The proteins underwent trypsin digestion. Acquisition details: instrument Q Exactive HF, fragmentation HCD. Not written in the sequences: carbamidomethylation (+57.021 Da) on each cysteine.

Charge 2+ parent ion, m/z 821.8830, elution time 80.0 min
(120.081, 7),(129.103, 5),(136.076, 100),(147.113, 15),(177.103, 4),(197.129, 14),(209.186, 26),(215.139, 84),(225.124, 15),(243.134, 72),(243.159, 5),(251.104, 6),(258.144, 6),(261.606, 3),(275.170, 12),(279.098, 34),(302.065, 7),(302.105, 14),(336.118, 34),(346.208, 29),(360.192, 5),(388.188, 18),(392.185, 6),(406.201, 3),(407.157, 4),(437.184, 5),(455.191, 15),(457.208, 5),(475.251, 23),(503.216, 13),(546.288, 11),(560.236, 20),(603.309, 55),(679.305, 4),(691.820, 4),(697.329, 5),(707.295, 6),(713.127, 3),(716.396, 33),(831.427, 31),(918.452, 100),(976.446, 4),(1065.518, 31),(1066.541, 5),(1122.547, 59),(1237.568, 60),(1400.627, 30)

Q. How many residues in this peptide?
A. It has 15 residues.

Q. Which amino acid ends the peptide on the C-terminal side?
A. That is lysine (K).

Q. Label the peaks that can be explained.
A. y1 +K at 147.113; y2 +Q at 275.170; y3 +A at 346.208; y4 +E at 475.251; y5 +A at 546.288; y6 +G at 603.309; y7 +L at 716.396; y8 +D at 831.427; y9 +S at 918.452; y10 +F at 1065.518; y11 +G at 1122.547; y12 +D at 1237.568; y13 +Y at 1400.627; b2 +EL at 243.134; b3 +Y at 406.201; y1-18 at 129.103; y2-17 at 258.144; y13-18(2+) at 691.820; b2-18 at 225.124; b3-18 at 388.188; b4-18 at 503.216; b5-18 at 560.236; a2 at 215.139; int(YD-28) at 251.104; int(YD) at 279.098; int(YDG) at 336.118; int(DGFS) at 407.157; Imm-F at 120.081; Imm-Y at 136.076

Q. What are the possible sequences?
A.
1. ELYDGFSDLGAEAQK (prob. 0.99)

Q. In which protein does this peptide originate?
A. Replication initiation control protein YabA (yabA, A0A3S6QNP5, Liquorilactobacillus hordei), residues 5 to 19.

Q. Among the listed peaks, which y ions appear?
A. y1, y2, y3, y4, y5, y6, y7, y8, y9, y10, y11, y12 and y13.

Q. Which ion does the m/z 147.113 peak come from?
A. That peak, m/z 147.113, is y1: the last residue (K), charge 1+.

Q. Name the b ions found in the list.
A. b2 and b3.